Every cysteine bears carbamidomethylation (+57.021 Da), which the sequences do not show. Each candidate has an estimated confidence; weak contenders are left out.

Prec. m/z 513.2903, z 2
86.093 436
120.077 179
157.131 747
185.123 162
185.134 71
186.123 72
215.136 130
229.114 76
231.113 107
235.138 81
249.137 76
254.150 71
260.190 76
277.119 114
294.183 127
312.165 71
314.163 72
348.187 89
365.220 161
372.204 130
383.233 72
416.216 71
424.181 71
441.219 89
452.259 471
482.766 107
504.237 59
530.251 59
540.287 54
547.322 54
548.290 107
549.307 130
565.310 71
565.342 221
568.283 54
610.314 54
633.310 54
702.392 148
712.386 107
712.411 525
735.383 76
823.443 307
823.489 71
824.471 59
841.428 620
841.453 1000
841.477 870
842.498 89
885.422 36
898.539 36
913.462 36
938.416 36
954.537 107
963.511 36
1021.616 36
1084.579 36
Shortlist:
  AIEFLSAFK: secure, 99%
Chemical formula: C50H76N10O13
Calculated monoisotopic mass: 1024.5593 Da
Explained intensity: 43%
Bonds covered: 7 of 8
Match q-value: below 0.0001
From protein: tRNA (guanine(37)-N(1))-methyltransferase (TRMT5, Q32P41)
Precursor neutral mass: 1024.566 Da
Order not fixed by the main ion series: F8-K9
Fragment matches: y7 841.453; a2 157.131; y6 712.411; y4 452.259; y7-H2O 823.443; y5 565.342; y3 365.220; y2 294.183; internal EF 277.119; y8 954.537; y3-NH3 348.187; y5-H2O 547.322

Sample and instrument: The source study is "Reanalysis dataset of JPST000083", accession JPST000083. The sample was sourced from Homo sapiens. Deep proteome profiling of a human induced pluripotent stem cell line by single-shot LC-MS/MS on a two-meter monolithic silica C18 capillary column without prefractionation. there are no experimental groups. The sample: strain: 414C2 induced pluripotent stem cell line; material: cells. Enzyme used for proteolysis: trypsin. The mass spectrometer used for acquisition was TripleTOF 5600.